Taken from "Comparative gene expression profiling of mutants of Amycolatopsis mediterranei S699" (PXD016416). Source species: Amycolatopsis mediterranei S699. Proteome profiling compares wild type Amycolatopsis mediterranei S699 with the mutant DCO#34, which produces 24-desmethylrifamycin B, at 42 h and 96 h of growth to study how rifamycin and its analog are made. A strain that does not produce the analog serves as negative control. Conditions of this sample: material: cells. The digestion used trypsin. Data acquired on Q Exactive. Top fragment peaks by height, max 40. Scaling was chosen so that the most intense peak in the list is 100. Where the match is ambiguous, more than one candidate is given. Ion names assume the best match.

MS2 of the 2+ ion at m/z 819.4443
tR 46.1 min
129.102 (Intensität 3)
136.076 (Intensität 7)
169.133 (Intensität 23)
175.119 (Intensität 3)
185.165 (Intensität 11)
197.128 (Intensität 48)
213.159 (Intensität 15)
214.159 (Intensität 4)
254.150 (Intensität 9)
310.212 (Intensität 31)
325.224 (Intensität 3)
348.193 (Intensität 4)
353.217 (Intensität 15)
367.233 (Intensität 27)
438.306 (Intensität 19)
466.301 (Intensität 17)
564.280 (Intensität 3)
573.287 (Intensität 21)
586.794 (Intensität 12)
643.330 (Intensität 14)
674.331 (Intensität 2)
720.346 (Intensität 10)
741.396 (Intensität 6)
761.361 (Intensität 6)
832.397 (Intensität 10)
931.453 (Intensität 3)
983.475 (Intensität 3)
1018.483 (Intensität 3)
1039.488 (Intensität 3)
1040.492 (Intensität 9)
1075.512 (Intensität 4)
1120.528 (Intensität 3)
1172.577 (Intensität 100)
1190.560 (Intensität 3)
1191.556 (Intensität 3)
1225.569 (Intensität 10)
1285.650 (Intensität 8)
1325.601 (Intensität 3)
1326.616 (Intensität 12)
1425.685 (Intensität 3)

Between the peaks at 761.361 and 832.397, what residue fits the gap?
The step is 71.036; alanine (A) has residue mass 71.037 and matches it.

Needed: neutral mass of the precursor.
By the relation M = (m/z − 1.00728) × 2, M is 1636.874 Da.

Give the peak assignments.
1172.577 y12+, 197.128 int VP, 310.212 int PVL, 367.233 int VLPG, 169.133 int VP-CO, 573.287 y5+, 438.306 a5+, 466.301 b5+, 213.159 int VL, 353.217 b4+, 643.330 y13++, 586.794 y12++, 185.165 int VL-CO, 832.397 y8+, 254.150 b3+, 1285.650 y13+, 761.361 y7+, 741.396 y15++, 1075.512 y11+, 129.102 a2+, 325.224 a4+, 674.331 y6+

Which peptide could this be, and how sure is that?
  GVPVLPGSVASTPEEAK (99%)